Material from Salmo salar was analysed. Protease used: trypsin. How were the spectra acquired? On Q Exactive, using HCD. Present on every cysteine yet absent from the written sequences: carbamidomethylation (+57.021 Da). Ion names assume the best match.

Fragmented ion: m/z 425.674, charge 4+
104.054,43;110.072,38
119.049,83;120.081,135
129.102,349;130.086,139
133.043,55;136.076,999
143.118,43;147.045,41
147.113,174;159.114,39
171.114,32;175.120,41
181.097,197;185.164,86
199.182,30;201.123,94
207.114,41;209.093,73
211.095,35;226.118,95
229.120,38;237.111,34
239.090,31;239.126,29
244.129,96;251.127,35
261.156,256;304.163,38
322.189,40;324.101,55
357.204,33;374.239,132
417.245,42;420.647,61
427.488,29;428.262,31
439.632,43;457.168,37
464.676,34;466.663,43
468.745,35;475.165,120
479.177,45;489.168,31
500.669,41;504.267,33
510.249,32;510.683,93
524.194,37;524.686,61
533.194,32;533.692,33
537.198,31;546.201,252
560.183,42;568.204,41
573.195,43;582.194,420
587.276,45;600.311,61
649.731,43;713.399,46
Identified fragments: 147.113: y1 +K; 261.156: y2 +N; 374.239: y3 +L; 324.101: b2 +YC; 129.102: y1-H2O; 130.086: y1-NH3; 244.129: y2-NH3; 133.043: imm(C(cam)); 136.076: imm(Y)
Sequence: YCPTTCGVADYLNK, carrying a calcium ion in place of two protons (+37.947 Da) at an undetermined site [low, 40%]; else other [low, 60%]
Observed mass: 1698.667 Da